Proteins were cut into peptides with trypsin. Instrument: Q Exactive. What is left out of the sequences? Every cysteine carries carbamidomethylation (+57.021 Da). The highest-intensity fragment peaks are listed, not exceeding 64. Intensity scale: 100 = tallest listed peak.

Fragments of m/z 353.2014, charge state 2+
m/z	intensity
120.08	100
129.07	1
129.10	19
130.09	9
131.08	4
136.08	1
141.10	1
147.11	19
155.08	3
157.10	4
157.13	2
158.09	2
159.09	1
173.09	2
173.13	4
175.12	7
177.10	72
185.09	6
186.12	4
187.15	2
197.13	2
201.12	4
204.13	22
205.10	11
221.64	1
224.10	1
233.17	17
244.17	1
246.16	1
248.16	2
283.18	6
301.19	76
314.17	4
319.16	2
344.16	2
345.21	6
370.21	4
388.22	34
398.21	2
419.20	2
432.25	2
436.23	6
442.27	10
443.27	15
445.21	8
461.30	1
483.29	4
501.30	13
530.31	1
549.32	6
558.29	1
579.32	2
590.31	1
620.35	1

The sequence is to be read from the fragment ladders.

Precursor m/z 353.2014, charge 2+, neutral mass 704.388 Da.

The y-ion series, read from the C-terminus, with a start of 19.018 (water plus a proton):
y1 147.11: +128.09 = K
y2 204.13: +57.02 = G
y3 301.19: +97.06 = P
y4 388.22: +87.03 = S
y5 501.30: +113.08 = L/I
From the last y ion to the whole peptide (MH+): 204.10 = a mass that would fit F + G

These steps get as far as {204.10}LSPGK, leaving the gaps open. L is written for L/I.

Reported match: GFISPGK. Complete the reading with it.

- GF: calculated 204.090, observed 204.10
The whole peptide comes to 704.386 Da, against 704.388 measured.

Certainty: very strong, 99%
Peak identities: 120.08 is imm. F | 129.10 is y1-H2O | 130.09 is y1-NH3 | 147.11 is y1 | 155.08 is internal PG | 157.10 is internal SP-CO | 173.13 is internal IS-CO | 177.10 is a2 | 185.09 is internal SP | 186.12 is y2-H2O | 201.12 is internal IS | 204.13 is y2 | 205.10 is b2 | 283.18 is y3-H2O | 301.19 is y3 | 370.21 is y4-H2O | 388.22 is y4 | 483.29 is y5-H2O | 501.30 is y5